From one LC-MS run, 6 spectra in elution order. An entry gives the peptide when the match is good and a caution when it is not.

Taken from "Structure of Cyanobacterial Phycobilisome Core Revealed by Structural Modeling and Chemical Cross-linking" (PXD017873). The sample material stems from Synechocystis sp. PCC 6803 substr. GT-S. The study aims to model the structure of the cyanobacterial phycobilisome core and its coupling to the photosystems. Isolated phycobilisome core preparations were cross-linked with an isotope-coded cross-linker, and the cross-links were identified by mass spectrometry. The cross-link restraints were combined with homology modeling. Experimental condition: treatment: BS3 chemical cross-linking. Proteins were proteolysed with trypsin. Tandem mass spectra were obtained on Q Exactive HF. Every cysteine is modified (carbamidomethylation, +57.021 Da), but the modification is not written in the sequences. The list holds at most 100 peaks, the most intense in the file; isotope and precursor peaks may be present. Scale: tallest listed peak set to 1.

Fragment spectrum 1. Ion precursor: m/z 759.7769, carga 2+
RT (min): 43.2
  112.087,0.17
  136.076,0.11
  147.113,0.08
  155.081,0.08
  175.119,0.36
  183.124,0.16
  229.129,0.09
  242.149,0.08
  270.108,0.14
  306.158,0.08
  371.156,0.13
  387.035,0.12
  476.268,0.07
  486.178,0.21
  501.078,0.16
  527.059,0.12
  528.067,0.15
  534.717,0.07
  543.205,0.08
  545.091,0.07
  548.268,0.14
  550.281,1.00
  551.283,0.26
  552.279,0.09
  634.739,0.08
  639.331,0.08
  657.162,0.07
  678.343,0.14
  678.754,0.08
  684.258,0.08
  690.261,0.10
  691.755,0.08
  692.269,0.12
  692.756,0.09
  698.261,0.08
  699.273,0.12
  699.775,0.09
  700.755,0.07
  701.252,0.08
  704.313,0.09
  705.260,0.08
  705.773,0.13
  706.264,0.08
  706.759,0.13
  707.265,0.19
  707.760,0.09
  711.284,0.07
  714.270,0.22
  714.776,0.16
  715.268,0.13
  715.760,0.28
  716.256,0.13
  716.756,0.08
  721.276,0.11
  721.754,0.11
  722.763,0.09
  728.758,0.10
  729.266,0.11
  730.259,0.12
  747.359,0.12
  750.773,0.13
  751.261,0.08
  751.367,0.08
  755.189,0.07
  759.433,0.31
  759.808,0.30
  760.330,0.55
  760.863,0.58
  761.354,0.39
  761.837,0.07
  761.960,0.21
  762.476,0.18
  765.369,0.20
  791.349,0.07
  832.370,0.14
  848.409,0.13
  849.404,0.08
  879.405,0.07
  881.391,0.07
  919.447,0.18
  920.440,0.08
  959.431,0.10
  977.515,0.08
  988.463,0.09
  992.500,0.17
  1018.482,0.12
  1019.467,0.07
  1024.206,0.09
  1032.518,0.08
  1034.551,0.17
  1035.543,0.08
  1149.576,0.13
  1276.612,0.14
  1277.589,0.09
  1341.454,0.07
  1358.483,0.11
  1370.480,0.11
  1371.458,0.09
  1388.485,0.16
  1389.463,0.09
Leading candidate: DDENINSQPFMR with an iron(III) ion in place of three protons (+52.911 Da) (unlocalised), 90%
Protein: Ribulose bisphosphate carboxylase large chain (cbbL, P54205)
Identified fragments:
y1: 175.12
y2: 306.16
y4: 550.28
y5: 678.34
y6: 765.37
y7: 879.41
y8: 992.50
b4: 527.06
y6-H2O: 747.36
precursor-H2O^2: 750.77
precursor-NH3^2: 751.26
Imm-R-NH3: 112.09
y4+i: 551.28

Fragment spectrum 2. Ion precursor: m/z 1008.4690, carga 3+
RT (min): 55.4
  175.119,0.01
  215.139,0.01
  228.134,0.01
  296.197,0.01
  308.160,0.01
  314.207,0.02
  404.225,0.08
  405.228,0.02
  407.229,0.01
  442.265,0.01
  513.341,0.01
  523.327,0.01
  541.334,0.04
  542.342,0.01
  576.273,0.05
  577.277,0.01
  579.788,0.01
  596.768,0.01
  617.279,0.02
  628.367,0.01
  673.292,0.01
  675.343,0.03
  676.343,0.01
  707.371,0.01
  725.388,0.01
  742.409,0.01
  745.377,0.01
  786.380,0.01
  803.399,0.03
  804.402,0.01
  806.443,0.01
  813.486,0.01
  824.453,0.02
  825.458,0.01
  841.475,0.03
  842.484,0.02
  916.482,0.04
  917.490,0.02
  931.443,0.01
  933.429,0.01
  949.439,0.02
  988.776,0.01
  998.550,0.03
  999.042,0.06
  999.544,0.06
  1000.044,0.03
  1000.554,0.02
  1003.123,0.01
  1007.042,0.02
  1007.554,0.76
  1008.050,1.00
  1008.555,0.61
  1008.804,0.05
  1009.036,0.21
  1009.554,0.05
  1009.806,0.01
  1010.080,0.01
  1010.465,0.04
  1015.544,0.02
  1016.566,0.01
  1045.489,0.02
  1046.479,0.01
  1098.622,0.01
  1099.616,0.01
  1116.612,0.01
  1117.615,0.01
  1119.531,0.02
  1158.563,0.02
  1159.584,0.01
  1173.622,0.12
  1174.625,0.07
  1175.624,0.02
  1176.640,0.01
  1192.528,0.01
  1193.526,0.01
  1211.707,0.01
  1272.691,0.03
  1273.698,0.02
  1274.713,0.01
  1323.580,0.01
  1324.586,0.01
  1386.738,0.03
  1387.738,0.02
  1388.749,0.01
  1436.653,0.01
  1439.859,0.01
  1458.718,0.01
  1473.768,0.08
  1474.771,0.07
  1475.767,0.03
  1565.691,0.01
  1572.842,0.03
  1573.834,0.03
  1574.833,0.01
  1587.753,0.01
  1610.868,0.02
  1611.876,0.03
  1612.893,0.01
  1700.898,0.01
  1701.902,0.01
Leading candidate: TREGNDLYNEMIESNVINADKPEES[Formyl]K, 85%; something else, 15%
Modified residues: formylation on S25; Matched intensity: 5%; Protein: ATP synthase subunit beta (atpD, P26527)
Identified fragments:
y5: 617.28
y6: 745.38
y8: 931.44
y9: 1045.49
y10: 1158.56
y10^2: 579.79
y13: 1458.72
y14: 1587.75
y19^2: 1119.53
b6: 673.29
b7: 786.38
b8: 949.44
b10: 1192.53
b10^2: 596.77
b11: 1323.58
b12: 1436.65
b13: 1565.69
b16^2: 933.43
b10+i: 1193.53
b11+i: 1324.59

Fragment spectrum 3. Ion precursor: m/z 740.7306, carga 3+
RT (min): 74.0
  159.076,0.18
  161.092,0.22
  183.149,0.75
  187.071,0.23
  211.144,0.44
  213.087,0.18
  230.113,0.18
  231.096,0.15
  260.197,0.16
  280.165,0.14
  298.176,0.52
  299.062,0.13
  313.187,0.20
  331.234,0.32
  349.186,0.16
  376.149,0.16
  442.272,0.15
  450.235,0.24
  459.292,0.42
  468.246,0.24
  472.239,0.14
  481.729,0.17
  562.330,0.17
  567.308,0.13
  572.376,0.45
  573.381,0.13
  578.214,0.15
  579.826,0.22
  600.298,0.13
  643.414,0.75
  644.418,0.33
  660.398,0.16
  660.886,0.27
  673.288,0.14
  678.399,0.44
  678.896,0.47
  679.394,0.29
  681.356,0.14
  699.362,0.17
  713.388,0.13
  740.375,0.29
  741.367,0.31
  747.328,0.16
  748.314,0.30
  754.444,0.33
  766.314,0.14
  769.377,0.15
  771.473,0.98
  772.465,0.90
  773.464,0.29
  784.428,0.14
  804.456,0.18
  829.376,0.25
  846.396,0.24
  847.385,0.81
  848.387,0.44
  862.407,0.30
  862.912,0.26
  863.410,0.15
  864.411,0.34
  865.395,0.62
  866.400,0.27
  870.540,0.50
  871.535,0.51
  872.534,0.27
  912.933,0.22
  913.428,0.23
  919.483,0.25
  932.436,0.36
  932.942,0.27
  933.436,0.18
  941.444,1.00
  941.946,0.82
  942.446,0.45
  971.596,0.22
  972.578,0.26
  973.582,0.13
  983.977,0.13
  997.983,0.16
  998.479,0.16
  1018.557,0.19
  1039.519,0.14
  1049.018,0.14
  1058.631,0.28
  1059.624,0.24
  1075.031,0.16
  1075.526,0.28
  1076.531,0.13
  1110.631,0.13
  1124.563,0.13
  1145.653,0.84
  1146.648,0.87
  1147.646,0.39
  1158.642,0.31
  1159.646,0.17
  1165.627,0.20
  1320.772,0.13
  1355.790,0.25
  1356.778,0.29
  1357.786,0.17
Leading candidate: ETYN[Deamidated]SLGVPISSTVQAIQAIK, 75%; something else, 25%
Identified fragments:
y2: 260.20
y3: 331.23
y4: 459.29
y5: 572.38
y6: 643.41
y7: 771.47
y8: 870.54
y9: 971.60
y11: 1145.65
y13: 1355.79
y13^2: 678.40
b2: 231.10
b8: 865.40
b10: 1075.53
y7-NH3: 754.44
b2-H2O: 213.09
b3-H2O: 376.15
b5-H2O: 578.21
b7-H2O: 748.31
b8-H2O: 847.39
int(PIS-H2O): 280.17
int(PIS): 298.18
int(QAI): 313.19
y5+i: 573.38
y6+i: 644.42
y13^2+i: 678.90
y13^2+2i: 679.39
b8-H2O+i: 848.39
b8+i: 866.40
b10+i: 1076.53
y11+i: 1146.65
y11+2i: 1147.65

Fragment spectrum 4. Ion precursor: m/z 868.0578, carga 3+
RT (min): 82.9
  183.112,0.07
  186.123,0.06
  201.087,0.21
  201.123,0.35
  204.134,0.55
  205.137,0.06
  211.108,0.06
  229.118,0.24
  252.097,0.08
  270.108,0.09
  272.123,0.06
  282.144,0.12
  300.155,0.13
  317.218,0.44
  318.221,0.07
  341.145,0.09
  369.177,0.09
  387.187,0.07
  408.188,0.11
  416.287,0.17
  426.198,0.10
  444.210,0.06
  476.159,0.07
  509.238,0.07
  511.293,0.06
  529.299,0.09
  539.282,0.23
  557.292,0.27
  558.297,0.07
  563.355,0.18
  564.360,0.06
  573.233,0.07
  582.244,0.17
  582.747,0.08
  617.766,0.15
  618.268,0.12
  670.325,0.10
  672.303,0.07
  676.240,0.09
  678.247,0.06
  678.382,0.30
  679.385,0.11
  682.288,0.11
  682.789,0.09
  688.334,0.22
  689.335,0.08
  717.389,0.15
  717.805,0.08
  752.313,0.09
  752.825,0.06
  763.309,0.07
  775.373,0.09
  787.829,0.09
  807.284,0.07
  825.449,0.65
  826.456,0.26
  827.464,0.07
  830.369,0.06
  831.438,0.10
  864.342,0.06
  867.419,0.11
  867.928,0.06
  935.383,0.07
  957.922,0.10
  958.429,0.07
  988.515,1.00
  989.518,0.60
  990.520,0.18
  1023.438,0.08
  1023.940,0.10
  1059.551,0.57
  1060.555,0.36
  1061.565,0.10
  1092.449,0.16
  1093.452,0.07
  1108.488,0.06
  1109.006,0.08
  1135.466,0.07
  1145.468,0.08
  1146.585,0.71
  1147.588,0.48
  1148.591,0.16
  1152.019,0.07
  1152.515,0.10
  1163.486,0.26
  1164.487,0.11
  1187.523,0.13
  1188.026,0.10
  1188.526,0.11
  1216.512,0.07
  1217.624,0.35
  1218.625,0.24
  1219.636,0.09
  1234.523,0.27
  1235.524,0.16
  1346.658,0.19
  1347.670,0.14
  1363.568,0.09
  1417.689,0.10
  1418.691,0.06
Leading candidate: EVASGLMSSDDAAEASAYFDFVIGK + a sodium ion in place of a proton (+21.982 Da) (site open), 90%
Protein: Allophycocyanin alpha chain (apcA, Q01951)
Identified fragments:
y2: 204.13
y3: 317.22
y4: 416.29
y5: 563.36
y6: 678.38
y7: 825.45
y8: 988.52
y9: 1059.55
y10: 1146.59
y11: 1217.62
y12: 1346.66
y13: 1417.69
y18^2: 957.92
y19^2: 1023.44
y21^2: 1108.49
y22^2: 1152.02
y23^2: 1187.52
b2: 229.12
b3: 300.16
b4: 387.19
b5: 444.21
b6: 557.29
b7: 688.33
y2-H2O: 186.12
b2-H2O: 211.11
b3-H2O: 282.14
b4-H2O: 369.18
b5-H2O: 426.20
b6-H2O: 539.28
b7-H2O: 670.33
a2: 201.12
a6: 529.30
int(AE): 201.09
int(AAE): 272.12
int(FDFV): 509.24
int(YFDF): 573.23
y2+i: 205.14
y3+i: 318.22
b6+i: 558.30
y5+i: 564.36
y6+i: 679.39
b7+i: 689.34
y7+i: 826.46
y7+2i: 827.46
y18^2+i: 958.43
y8+i: 989.52
y8+2i: 990.52
y19^2+i: 1023.94
y9+i: 1060.56
y9+2i: 1061.57
y10+i: 1147.59
y10+2i: 1148.59
y22^2+i: 1152.52
y23^2+i: 1188.03
y23^2+2i: 1188.53
y11+i: 1218.63
y11+2i: 1219.64
y12+i: 1347.67
y13+i: 1418.69

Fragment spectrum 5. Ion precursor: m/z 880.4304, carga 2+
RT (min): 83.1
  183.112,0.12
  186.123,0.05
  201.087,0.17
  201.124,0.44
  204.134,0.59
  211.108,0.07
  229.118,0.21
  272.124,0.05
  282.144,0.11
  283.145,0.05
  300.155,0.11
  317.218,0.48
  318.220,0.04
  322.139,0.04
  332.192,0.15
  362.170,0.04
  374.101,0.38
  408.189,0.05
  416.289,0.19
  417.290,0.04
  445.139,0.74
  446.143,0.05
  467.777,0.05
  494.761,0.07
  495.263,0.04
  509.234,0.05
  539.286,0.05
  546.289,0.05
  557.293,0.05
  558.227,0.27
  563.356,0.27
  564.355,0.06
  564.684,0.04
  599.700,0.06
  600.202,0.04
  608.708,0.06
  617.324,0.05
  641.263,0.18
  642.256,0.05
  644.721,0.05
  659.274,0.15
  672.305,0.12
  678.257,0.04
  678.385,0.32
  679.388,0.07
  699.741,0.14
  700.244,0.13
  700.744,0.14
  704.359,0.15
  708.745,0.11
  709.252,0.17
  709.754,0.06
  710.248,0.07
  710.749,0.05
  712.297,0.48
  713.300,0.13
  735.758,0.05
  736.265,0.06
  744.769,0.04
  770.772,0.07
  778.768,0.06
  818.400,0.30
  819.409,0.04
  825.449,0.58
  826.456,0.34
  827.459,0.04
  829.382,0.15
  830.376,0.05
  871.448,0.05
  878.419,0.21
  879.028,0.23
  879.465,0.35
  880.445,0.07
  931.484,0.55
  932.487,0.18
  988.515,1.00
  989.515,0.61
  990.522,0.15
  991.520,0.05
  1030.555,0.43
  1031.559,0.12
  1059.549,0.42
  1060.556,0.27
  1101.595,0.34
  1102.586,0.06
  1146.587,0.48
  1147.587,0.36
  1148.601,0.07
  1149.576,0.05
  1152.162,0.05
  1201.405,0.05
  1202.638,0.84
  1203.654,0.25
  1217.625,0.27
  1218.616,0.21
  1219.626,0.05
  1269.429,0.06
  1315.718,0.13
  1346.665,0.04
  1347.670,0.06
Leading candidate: M[Oxidation]Q[Ammonia-loss]DAITAVINSADVQGK, 75%; something else, 25%
Identified fragments:
y2: 204.13
y3: 332.19
y5: 546.29
y6: 617.32
y7: 704.36
y8: 818.40
y9: 931.48
y10: 1030.56
y11: 1101.60
y12: 1202.64
y13: 1315.72
b3: 374.10
b4: 445.14
b5: 558.23
b6: 659.27
b8: 829.38
y2-H2O: 186.12
b6-H2O: 641.26
b7-H2O: 712.30
int(DAI): 300.16
b4+i: 446.14
b7-H2O+i: 713.30
y8+i: 819.41
y9+i: 932.49
y10+i: 1031.56

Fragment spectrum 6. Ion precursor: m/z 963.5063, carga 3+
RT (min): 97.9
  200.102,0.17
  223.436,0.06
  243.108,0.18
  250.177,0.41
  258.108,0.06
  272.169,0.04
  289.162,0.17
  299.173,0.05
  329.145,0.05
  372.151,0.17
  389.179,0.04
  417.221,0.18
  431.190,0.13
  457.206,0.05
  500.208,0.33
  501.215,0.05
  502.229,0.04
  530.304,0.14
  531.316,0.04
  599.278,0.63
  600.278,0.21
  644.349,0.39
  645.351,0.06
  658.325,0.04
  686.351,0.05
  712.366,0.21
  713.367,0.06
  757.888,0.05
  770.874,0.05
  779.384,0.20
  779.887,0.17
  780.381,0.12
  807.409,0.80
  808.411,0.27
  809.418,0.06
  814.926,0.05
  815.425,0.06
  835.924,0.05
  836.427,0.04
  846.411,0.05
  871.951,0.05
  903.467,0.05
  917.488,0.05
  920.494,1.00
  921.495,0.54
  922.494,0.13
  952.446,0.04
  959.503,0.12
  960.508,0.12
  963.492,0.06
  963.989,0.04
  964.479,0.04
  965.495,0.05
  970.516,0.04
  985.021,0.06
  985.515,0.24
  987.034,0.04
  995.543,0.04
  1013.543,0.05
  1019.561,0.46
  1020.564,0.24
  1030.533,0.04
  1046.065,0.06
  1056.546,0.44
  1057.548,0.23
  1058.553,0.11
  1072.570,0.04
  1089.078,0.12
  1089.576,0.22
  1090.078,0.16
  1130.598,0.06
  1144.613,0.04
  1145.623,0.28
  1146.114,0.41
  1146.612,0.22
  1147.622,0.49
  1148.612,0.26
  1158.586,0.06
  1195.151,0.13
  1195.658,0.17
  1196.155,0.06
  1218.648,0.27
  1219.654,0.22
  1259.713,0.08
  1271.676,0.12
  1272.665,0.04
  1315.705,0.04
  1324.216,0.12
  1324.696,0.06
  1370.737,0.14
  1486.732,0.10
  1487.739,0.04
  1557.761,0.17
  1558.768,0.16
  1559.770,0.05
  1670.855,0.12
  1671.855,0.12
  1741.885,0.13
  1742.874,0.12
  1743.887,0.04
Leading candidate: [Carbamyl]-AQEQVLSTRPFADALAQVLYNLQNR, 80%; something else, 20%
Identified fragments:
y2: 289.16
y3: 417.22
y4: 530.30
y5: 644.35
y6: 807.41
y7: 920.49
y8: 1019.56
y9: 1147.62
y10: 1218.65
y19^2: 1089.08
y20^2: 1145.62
y21^2: 1195.15
b2: 243.11
b3: 372.15
b4: 500.21
b5: 599.28
b6: 712.37
b9: 1056.55
b12^2: 686.35
b13: 1486.73
b14: 1557.76
b14^2: 779.38
b15: 1670.86
b15^2: 835.92
b16: 1741.89
b18^2: 985.02
y7-NH3: 903.47
y9-NH3: 1130.60
b14-NH3^2: 770.87
int(AQ): 200.10
int(QE): 258.11
int(AQV): 299.17
int(PFAD): 431.19
int(PFADA): 502.23
b4+i: 501.22
b5+i: 600.28
y5+i: 645.35
b6+i: 713.37
b14^2+i: 779.89
y6+i: 808.41
y6+2i: 809.42
b15^2+i: 836.43
y7+i: 921.50
y7+2i: 922.49
y8+i: 1020.56
b9+i: 1057.55
b9+2i: 1058.55
y19^2+i: 1089.58
y19^2+2i: 1090.08
y21^2+i: 1195.66
y21^2+2i: 1196.16
y10+i: 1219.65
b13+i: 1487.74
b14+i: 1558.77
b14+2i: 1559.77
b15+i: 1671.86
b16+i: 1742.87
b16+2i: 1743.89